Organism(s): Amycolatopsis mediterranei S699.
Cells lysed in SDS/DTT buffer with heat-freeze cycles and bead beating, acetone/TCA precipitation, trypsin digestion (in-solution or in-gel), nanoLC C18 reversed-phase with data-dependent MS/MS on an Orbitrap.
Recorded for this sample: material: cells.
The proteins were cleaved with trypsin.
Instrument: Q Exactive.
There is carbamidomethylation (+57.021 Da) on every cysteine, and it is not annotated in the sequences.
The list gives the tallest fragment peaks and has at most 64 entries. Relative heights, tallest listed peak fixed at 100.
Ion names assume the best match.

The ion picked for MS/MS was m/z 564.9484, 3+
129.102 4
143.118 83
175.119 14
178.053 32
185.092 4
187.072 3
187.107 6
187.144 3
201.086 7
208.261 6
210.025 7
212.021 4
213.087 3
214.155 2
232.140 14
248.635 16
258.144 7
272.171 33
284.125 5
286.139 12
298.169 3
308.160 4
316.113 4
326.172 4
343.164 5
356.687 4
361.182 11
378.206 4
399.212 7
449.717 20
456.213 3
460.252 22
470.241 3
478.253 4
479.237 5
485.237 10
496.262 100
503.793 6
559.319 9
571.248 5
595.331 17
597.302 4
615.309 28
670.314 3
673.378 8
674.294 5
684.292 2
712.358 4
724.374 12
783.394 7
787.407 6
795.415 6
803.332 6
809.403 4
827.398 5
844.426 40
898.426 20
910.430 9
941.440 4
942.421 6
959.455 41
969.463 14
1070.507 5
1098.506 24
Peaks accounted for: 175.119: y1; 399.212: y3; 496.262: y4; 248.635: y4++; 595.331: y5; 298.169: y5++; 724.374: y6; 795.415: y7; 910.430: y8; 615.309: b5; 308.160: b5++; 712.358: b6; 356.687: b6++; 783.394: b7; 898.426: b8; 449.717: b8++; 969.463: b9; 485.237: b9++; 1098.506: b10; 478.253: y4-H2O; 479.237: y4-NH3; 597.302: b5-H2O; 187.144: a2; 1070.507: a10; 185.092: int. PS; 187.072: int. AD; 201.086: int. AE; 213.087: int. DP; 284.125: int. DPA; 316.113: int. DAE; 326.172: int. EVP
Best candidate: TLREDPADAEVPSHR
Reliability: 99%
Lower-ranked matches: nothing close
Mods: none
Backbone bonds with an ion: 9 of 14
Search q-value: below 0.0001
Protein match: Proline--tRNA ligase (proS, A0A9R0U7E2)
Stretches of unproven order: T1-D5, S13-H14